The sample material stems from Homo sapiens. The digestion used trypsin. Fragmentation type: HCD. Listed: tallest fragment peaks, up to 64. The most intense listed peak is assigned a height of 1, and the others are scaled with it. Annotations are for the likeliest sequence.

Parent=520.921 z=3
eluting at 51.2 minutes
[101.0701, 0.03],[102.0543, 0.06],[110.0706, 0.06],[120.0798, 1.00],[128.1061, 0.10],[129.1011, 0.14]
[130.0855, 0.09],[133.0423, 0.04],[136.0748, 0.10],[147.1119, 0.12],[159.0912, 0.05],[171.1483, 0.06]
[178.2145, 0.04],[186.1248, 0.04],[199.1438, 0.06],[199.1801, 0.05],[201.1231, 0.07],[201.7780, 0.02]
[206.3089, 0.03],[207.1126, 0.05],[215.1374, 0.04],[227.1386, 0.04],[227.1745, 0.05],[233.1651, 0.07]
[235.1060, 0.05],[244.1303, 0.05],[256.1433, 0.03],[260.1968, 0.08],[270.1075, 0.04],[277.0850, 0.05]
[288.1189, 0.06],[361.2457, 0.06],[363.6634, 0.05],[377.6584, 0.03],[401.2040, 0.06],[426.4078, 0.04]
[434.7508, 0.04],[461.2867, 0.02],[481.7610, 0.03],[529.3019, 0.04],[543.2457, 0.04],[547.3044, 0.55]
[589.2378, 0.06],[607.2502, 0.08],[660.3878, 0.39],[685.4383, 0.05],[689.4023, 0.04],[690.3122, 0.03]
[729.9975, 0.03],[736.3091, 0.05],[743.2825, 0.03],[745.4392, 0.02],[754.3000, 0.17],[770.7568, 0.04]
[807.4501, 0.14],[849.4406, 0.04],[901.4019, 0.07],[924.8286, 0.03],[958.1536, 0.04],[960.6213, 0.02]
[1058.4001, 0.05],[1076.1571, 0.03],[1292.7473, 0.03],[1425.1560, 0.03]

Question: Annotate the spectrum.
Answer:
102.0543 imm E
120.0798 imm F
129.1011 y1-H2O
130.0855 y1-NH3
147.1119 y1
207.1126 internal SF-CO
215.1374 internal TL
235.1060 internal SF
244.1303 b2
260.1968 y2
270.1075 internal GET-H2O
277.0850 internal M(ox)E
288.1189 internal GET
361.2457 y3
377.6584 b6²⁺
401.2040 internal LGET
529.3019 y5-H2O
547.3044 y5
589.2378 b5-H2O
607.2502 b5
660.3878 y6
736.3091 b6-H2O
754.3000 b6
807.4501 y7

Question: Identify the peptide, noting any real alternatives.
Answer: DKM(ox)ESFFLGETLK 99%

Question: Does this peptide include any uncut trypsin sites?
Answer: 1; cleavage was missed after K2.

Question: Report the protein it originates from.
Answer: Endoplasmic reticulum mannosyl-oligosaccharide 1,2-alpha-mannosidase (MAN1B1, Q9UKM7), residues 654 to 666.

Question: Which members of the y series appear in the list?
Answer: y1, y2, y3, y5, y6 and y7.

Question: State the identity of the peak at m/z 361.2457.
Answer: Assignment for m/z 361.2457: y3, i.e. the last 3 residues (TLK), charge 1+.